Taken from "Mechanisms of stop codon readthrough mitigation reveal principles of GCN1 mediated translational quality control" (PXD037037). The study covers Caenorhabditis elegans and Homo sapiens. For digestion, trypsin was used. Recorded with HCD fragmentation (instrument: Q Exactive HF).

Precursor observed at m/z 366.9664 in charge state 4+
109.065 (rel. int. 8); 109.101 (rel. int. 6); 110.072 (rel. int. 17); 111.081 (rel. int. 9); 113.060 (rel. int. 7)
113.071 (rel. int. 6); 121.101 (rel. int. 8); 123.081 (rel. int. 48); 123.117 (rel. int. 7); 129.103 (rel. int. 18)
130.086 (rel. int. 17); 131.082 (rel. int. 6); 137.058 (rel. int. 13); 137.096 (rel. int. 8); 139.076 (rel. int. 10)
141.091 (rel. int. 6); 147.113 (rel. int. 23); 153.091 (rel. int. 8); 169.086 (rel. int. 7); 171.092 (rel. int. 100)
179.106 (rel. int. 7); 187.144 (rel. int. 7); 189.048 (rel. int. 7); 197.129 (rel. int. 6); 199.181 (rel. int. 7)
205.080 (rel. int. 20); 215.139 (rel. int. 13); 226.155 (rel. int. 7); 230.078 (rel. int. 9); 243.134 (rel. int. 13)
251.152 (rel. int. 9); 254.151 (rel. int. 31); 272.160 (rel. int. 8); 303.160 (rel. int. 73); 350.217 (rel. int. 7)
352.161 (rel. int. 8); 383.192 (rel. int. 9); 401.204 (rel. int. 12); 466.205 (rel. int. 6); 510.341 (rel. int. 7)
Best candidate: GTIEILNDVHLIK
Chance of being right: 0.90
PTMs: none; Precursor error: +1.2 ppm; Intensity explained: 29%; Species: Caenorhabditis elegans; Measured neutral mass: 1463.836 Da
Annotated peaks:
m/z 110.072: Imm-H
m/z 129.103: y1-H2O
m/z 130.086: y1-NH3
m/z 131.082: a2
m/z 147.113: y1
m/z 187.144: y3 2+
m/z 254.151: b3-H2O
m/z 272.160: b3
m/z 350.217: VHL internal
m/z 352.161: DVH internal
m/z 383.192: b4-H2O
m/z 401.204: b4
m/z 466.205: NDVH internal
m/z 510.341: y4